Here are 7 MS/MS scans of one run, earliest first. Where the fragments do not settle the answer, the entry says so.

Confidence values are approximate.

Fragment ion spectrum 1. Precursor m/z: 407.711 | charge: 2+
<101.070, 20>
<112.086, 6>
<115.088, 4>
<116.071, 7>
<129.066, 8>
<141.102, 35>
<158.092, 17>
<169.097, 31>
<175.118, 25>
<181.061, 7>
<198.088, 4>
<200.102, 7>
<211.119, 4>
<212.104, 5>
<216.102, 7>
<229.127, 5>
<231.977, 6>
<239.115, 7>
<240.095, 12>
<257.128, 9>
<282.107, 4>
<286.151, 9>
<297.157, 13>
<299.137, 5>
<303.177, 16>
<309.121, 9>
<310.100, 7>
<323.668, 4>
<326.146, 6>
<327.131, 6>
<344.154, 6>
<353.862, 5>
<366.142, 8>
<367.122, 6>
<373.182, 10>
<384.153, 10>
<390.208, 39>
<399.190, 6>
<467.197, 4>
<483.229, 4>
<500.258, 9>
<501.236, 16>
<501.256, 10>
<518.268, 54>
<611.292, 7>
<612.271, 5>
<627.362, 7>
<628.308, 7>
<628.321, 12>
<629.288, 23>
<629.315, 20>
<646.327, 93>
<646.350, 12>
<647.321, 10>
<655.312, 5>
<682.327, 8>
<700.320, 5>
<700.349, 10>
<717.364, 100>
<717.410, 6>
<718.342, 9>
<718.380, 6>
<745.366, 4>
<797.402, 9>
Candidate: PAQQSGAR
Probability correct: 99%
Peak annotations: 175.118 (y1); 303.177 (y3); 390.208 (y4); 518.268 (y5); 646.327 (y6); 323.668 (y6^2); 717.364 (y7); 169.097 (b2); 297.157 (b3); 158.092 (y1-17); 229.127 (y2-17); 286.151 (y3-17); 373.182 (y4-17); 500.258 (y5-18); 501.236 (y5-17); 628.321 (y6-18); 700.349 (y7-17); 141.102 (a2); 129.066 (internal-GA); 198.088 (internal-QS-18); 200.102 (internal-AQ); 216.102 (internal-QS); 257.128 (internal-QQ); 326.146 (internal-QQS-18); 344.154 (internal-QQS); 101.070 (immonium Q); 112.086 (immonium R-17); 647.321 (y6 M+1)

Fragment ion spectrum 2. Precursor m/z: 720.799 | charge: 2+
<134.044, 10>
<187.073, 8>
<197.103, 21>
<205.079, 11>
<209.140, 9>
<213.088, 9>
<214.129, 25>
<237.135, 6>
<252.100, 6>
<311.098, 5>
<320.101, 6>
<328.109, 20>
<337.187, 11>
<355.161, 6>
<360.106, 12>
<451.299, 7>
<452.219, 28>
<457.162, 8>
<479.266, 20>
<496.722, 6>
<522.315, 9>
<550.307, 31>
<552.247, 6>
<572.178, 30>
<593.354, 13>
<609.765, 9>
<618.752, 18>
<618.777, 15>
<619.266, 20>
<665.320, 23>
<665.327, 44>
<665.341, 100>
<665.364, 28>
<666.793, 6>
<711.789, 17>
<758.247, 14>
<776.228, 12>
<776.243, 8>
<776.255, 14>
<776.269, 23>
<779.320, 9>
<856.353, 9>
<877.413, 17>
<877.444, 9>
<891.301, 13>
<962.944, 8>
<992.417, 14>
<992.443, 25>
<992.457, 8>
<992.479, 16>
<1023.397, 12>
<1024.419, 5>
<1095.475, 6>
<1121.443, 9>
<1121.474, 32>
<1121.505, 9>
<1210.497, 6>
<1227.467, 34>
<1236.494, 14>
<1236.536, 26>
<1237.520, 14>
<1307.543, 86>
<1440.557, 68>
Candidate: GRPPAADPDDEDAD
Probability correct: 99%
Peak annotations: 134.044 (y1); 205.079 (y2); 320.101 (y3); 776.255 (y7); 891.301 (y8); 1227.467 (y12); 214.129 (b2); 479.266 (b5); 550.307 (b6); 665.341 (b7); 877.413 (b9); 992.443 (b10); 496.722 (b10^2); 1121.474 (b11); 1236.494 (b12); 618.752 (b12^2); 1307.543 (b13); 187.073 (y2-18); 758.247 (y7-18); 197.103 (b2-17); 552.247 (b11-18^2); 609.765 (b12-18^2); 522.315 (a6); 711.789 (precursor-18^2); 213.088 (internal-DP); 328.109 (internal-DPD); 337.187 (internal-PPAA); 355.161 (internal-PAAD); 360.106 (internal-DDE); 572.178 (internal-PDDED)

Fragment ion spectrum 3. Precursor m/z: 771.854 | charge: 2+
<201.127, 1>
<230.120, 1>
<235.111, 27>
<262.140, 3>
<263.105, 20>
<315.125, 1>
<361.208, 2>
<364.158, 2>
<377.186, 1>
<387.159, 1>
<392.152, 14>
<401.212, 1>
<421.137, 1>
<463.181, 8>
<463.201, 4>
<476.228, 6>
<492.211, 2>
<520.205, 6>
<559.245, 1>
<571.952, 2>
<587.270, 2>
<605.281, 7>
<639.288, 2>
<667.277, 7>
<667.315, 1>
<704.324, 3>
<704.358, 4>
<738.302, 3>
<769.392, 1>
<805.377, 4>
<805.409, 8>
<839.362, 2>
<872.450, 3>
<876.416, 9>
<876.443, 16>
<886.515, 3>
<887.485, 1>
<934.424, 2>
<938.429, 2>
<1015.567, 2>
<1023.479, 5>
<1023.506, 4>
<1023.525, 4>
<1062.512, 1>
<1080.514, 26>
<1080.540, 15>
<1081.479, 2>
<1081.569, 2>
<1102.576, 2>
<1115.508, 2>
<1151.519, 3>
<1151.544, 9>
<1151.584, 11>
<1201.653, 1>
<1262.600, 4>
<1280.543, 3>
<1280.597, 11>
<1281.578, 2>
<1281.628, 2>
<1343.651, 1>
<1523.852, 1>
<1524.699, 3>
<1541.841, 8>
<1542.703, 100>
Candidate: M[Dioxidation]VEAGFATVEDVDK
Probability correct: 85%
Peak annotations: 262.140 (y2); 361.208 (y3); 476.228 (y4); 605.281 (y5); 704.358 (y6); 805.409 (y7); 876.443 (y8); 1023.506 (y9); 1080.514 (y10); 1151.544 (y11); 1280.597 (y12); 263.105 (b2); 392.152 (b3); 463.181 (b4); 520.205 (b5); 667.277 (b6); 738.302 (b7); 839.362 (b8); 938.429 (b9); 1281.578 (b12); 587.270 (y5-18); 1062.512 (y10-18); 1262.600 (y12-18); 235.111 (a2); 364.158 (a3); 492.211 (a5); 639.288 (a6); 1542.703 (precursor); 201.127 (internal-TV); 377.186 (internal-GFAT)

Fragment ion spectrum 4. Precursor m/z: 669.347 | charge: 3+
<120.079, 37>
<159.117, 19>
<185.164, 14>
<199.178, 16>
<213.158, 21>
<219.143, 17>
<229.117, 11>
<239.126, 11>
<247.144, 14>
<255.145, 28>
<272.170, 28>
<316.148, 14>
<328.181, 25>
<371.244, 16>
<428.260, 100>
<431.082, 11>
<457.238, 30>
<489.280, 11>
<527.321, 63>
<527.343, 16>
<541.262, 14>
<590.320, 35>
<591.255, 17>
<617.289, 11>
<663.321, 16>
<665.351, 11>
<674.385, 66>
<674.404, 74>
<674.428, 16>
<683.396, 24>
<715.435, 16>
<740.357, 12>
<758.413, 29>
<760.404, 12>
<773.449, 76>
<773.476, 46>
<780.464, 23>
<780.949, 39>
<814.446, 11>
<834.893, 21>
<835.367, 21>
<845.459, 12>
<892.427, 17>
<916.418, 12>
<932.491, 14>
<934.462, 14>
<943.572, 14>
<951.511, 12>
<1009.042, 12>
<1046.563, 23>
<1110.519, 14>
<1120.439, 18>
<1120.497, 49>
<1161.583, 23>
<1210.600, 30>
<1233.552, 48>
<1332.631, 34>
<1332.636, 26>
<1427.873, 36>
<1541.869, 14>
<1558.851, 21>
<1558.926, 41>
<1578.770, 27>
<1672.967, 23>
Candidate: LVDLSDAGM[Dioxidation]EGIVFVGVPR
Probability correct: 85%
Peak annotations: 272.170 (y2); 371.244 (y3); 428.260 (y4); 527.321 (y5); 674.404 (y6); 773.476 (y7); 943.572 (y9); 213.158 (b2); 328.181 (b3); 1120.497 (b11); 1233.552 (b12); 1332.636 (b13); 1578.770 (b15); 255.145 (y2-17); 916.418 (b9-18); 185.164 (a2); 663.321 (precursor-18^3); 316.148 (internal-DLS); 120.079 (immonium F)

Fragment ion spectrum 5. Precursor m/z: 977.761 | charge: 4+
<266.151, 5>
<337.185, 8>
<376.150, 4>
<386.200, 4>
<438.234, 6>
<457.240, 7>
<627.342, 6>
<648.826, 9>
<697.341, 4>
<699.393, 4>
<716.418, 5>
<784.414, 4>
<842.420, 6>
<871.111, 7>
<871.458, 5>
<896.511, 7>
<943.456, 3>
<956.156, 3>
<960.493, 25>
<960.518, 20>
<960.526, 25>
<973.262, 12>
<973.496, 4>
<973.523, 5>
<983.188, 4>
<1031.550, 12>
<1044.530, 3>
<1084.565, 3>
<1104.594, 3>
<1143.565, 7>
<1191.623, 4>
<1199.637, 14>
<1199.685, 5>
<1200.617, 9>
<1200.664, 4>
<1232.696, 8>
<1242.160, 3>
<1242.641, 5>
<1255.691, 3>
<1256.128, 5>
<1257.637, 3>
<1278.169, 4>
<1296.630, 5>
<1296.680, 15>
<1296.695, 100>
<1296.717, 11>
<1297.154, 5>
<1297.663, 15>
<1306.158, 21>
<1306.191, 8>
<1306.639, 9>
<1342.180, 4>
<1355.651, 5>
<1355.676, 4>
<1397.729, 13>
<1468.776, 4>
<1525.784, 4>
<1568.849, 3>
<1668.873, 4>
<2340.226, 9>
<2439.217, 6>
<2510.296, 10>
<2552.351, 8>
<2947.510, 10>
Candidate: ALSNAGLSAADIDGVIVTTNTHFLQTPPAAPM[Oxidation]VAASLGAK isolated at M+1
Probability correct: 90%
Peak annotations: 716.418 (y8); 960.518 (y10); 1031.550 (y11); 1296.695 (y14); 1397.729 (y15); 699.393 (y15^2); 1525.784 (y16); 2340.226 (y23); 2439.217 (y24); 2552.351 (y25); 386.200 (b4); 457.240 (b5); 627.342 (b7); 1084.565 (b12); 1355.676 (b15); 1468.776 (b16); 1668.873 (b18); 1191.623 (b24^2); 2510.296 (b25); 1255.691 (b25^2); 1306.158 (b26^2); 2947.510 (b30); 896.511 (y10-64); 943.456 (y10-17); 1232.696 (y14-64); 697.341 (b8-17); 1297.154 (b26-18^2); 1297.663 (b26-17^2); 973.262 (precursor-17^4); 266.151 (internal-PPA); 337.185 (internal-PPAA); 973.523 (precursor-17^4 M+1); 1306.639 (b26^2 M+1)

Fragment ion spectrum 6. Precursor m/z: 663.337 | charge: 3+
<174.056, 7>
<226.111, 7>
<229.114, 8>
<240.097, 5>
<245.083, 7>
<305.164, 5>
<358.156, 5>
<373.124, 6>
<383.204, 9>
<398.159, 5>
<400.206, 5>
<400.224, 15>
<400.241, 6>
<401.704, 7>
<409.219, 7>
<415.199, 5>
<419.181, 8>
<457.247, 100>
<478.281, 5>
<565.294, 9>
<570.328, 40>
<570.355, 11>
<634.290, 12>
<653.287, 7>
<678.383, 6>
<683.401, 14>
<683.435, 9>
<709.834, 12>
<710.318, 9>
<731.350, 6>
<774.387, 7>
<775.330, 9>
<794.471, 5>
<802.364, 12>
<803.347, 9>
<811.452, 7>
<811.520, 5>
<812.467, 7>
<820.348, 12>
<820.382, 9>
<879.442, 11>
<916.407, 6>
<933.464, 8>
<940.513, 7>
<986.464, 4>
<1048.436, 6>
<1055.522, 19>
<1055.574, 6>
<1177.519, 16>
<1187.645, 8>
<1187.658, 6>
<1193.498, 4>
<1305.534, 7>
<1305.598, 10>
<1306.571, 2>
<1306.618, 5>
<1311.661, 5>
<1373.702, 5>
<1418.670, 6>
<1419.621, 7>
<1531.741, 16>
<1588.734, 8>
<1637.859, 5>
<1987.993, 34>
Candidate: ITW[Dioxidation]SNWIDEQLLGPQR
Probability correct: 65%
Also possible: ITWSNW[Dioxidation]IDEQLLGPQR 5%
Peak annotations (first sequence): 400.224 (y3); 457.247 (y4); 570.328 (y5); 683.435 (y6); 811.452 (y7); 940.513 (y8); 1055.522 (y9); 634.290 (b5); 820.348 (b6); 933.464 (b7); 1048.436 (b8); 1177.519 (b9); 1305.598 (b10); 1418.670 (b11); 1531.741 (b12); 1588.734 (b13); 383.204 (y3-17); 794.471 (y7-17); 415.199 (b3-18); 802.364 (b6-18); 803.347 (b6-17); 916.407 (b7-17); 1987.993 (precursor); 229.114 (internal-ID); 358.156 (internal-IDE); 1306.618 (b10 M+1)

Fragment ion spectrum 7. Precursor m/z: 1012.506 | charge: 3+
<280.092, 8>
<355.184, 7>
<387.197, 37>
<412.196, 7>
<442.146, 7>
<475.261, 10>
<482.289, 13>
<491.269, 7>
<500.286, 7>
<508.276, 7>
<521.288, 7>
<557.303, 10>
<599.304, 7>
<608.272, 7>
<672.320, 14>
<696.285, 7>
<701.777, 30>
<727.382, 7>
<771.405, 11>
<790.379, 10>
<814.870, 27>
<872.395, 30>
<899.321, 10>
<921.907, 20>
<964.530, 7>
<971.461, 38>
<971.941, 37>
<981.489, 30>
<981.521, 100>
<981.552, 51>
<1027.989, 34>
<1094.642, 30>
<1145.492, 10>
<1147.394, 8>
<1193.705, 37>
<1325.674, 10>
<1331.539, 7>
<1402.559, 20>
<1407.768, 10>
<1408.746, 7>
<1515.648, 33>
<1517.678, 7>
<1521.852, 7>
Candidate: LMAEM[Dioxidation]SGM[Oxidation]VFDAALIDVVLPLVDGLPDR
Probability correct: 40%
Also possible: LM[Dioxidation]AEM[Oxidation]SGMVFDAALIDVVLPLVDGLPDR 25%; LM[Dioxidation]AEMSGM[Oxidation]VFDAALIDVVLPLVDGLPDR 20%
Peak annotations (first sequence): 387.197 (y3); 500.286 (y4); 557.303 (y5); 672.320 (y6); 771.405 (y7); 981.552 (y9); 491.269 (y9^2); 1094.642 (y10); 1193.705 (y11); 1407.768 (y13); 899.321 (b8); 1145.492 (b10); 1331.539 (b12); 1402.559 (b13); 1515.648 (b14); 482.289 (y4-18); 964.530 (y9-17)

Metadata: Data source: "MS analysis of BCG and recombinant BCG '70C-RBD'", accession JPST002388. Conditions of this sample: organism: Mycobacterium bovis BCG; medium: Sauton medium; extract: SDS-PAGE gel band, in-gel trypsin digest. The peptides result from digestion with trypsin. These spectra were measured on TripleTOF 5600.